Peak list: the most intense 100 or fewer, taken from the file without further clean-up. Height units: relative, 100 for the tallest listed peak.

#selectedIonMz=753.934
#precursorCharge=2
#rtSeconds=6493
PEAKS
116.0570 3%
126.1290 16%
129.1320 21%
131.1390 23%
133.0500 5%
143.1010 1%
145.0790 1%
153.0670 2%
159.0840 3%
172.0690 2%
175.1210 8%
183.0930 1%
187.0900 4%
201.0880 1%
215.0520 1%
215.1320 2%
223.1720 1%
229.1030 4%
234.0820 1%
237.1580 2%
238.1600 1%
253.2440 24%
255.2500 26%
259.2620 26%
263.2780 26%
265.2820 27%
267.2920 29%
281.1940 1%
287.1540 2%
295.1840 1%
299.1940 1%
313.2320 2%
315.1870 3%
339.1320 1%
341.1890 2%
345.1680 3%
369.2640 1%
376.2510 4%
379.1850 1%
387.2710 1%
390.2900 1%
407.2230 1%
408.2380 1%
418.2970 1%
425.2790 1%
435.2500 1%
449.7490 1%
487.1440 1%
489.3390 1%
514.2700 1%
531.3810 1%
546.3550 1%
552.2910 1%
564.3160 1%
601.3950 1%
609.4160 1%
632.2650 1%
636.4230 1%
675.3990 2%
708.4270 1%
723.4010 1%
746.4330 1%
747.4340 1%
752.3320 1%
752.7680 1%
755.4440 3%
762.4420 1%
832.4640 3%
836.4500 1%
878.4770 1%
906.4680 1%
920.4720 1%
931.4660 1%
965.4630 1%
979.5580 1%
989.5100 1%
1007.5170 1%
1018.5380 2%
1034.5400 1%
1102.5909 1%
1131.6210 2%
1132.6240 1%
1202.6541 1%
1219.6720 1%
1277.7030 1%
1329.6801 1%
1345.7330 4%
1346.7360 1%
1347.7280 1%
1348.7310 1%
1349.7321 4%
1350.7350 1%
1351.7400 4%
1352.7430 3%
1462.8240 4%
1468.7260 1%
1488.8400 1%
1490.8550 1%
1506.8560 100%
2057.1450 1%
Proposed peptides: {"(+304.21)-ALGEAC(+57.02)TIVLR": 0.85}
Intensity explained: 43% | Backbone bonds with an ion: 10 of 10 | Protein match: T-complex protein 1 subunit beta (Cct2, G3HZ42) | Protein's organism: Cricetulus griseus | Measured neutral mass: 1505.853 Da | Termini: one end was not made by the enzyme
Fragment ions:
126.1290,tag reporter
129.1320,tag reporter
131.1390,tag reporter
175.1210,y1
369.2640,y3-18
376.2510,b1
387.2710,y3
489.3390,b2
546.3550,b3
601.3950,y5
675.3990,b4
746.4330,b5
832.4640,y7
878.4770,a6
906.4680,b6
989.5100,b7-18
1007.5170,b7
1018.5380,y9
1102.5909,b8-18
1131.6210,y10
1132.6240,y10 isotope
1219.6720,b9
1506.8560,p

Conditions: Material from Cricetulus griseus was analysed. Recorded for this sample: run type: fraction series; strain: CHO-K1 GS; material: cells; extract: tryptic peptides, high pH reversed-phase fraction; fraction: fraction 3. The enzyme used for digestion was trypsin. Acquisition instrument: timsTOF Pro.